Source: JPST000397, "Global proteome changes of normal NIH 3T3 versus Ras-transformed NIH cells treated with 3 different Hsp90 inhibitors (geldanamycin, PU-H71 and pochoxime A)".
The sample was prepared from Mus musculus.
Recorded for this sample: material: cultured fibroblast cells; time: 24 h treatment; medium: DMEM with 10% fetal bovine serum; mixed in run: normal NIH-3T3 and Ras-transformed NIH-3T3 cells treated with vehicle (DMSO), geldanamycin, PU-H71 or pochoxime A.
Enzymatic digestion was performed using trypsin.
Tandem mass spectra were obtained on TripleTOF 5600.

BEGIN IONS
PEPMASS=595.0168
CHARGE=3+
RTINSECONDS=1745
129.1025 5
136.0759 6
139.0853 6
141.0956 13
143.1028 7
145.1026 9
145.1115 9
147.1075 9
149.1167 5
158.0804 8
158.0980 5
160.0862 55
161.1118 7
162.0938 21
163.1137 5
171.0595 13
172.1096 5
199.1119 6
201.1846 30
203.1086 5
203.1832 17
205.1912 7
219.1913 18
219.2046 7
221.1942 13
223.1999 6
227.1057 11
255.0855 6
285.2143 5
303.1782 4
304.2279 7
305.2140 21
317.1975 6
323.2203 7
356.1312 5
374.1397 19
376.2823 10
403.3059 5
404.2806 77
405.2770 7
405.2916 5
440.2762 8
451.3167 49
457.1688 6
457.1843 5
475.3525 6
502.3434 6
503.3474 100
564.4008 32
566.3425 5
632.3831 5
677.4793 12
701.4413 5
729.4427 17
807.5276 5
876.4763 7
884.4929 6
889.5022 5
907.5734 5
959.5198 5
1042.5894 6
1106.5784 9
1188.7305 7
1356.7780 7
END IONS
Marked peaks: 451.3167 y1 +K[iTRAQ8plex], 564.4008 y2 +L, 677.4793 y3 +I, 907.5734 y5 +TE, 404.2806 b1 +[iTRAQ8plex]-V, 503.3474 b2 +V, 729.4427 b4 +PE, 876.4763 b5 +M[Oxidation], 959.5198 b6-H2O, 376.2823 a1, 475.3525 a2, 374.1397 internal PEM[Oxidation], 305.2140 cleaved tag
Leading candidate: [iTRAQ8plex]-VVPEM[Oxidation]TEILK[iTRAQ8plex]
Estimated probability: 99%
Modifications: an iTRAQ 8-plex tag on the N-terminus, oxidation on M5 and an iTRAQ 8-plex tag on K10
Molecular formula: C66[13C]14H139N17[15N]2O23S
Precursor mass error: -7.7 ppm
Intensity explained: 45%